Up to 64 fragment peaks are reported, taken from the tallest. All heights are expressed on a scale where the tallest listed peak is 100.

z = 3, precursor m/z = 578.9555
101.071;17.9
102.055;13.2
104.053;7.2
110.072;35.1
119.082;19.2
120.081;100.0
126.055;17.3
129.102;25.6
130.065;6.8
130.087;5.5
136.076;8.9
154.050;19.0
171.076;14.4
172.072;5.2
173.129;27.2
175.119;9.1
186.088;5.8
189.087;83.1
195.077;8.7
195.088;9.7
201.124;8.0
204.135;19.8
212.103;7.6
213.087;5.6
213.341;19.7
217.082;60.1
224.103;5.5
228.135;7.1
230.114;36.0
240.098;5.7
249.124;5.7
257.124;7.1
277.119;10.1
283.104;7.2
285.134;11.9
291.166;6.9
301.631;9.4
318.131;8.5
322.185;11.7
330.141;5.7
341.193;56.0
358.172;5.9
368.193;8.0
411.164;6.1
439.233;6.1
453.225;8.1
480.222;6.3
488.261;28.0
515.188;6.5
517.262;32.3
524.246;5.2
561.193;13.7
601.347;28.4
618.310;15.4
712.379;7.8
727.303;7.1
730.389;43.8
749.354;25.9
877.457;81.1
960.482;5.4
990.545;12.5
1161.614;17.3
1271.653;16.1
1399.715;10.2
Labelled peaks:
* 291.166 = y(3) +GSK
* 517.262 = y(5) +PE
* 618.310 = y(6) +T
* 749.354 = y(7) +M
* 201.124 = b(2) +SL
* 129.102 = y(1)-H2O
* 130.087 = y(1)-NH3
* 173.129 = a(2)
* 101.071 = imm Q
* 102.055 = imm E
* 104.053 = imm M
Match: SLNSQIETIMTPEGSK, probability 90%
PTMs: none
Formula: C72H123N19O28S
Calculated mass: 1733.8506 Da
Error: -3.4 ppm
Protein match: Collagen type I alpha 2 L homeolog isoform X1 (col1a2.L, A0A1L8FVR5)
Protein positions: 1132-1147
Precursor neutral mass: 1733.845 Da

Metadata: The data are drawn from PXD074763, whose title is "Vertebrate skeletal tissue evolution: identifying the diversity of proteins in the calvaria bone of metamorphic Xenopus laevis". Organism(s): Xenopus laevis. Conditions of this sample: material: calvaria bone (frontoparietal); time: stage NF60 (metamorphic tadpole). Enzyme: trypsin. The peptides were measured on Q Exactive HF-X. Fragments with a clear isotope pattern were recalculated as singly charged ions.